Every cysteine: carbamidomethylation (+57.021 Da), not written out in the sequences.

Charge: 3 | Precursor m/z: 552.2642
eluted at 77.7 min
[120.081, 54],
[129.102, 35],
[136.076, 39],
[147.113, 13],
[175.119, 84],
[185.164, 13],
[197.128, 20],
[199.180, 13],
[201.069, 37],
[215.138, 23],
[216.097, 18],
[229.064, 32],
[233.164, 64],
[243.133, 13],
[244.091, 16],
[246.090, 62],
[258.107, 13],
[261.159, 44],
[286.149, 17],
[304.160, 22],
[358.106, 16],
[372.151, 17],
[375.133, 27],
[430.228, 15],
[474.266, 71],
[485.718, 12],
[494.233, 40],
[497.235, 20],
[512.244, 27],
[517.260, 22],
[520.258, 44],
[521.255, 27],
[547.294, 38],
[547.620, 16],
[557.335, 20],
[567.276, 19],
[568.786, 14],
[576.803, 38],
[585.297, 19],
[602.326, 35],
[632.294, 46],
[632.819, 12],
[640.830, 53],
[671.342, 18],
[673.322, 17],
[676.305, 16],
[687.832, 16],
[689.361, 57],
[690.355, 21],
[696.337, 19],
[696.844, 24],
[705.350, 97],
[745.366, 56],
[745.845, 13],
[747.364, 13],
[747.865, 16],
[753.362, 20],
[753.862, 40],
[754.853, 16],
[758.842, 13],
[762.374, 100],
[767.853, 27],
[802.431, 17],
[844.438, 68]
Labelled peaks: none made
Peptide matches: not identified
Neutral mass: 1653.771 Da

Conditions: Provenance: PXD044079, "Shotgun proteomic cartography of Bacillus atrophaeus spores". Sample from Bacillus atrophaeus ATCC 9372. Sample details: strain: ATCC 9372; material: spores; extract: SDS-PAGE single band, trypsin digest. Protease used: trypsin. The experiment used Q Exactive HF as its mass spectrometer.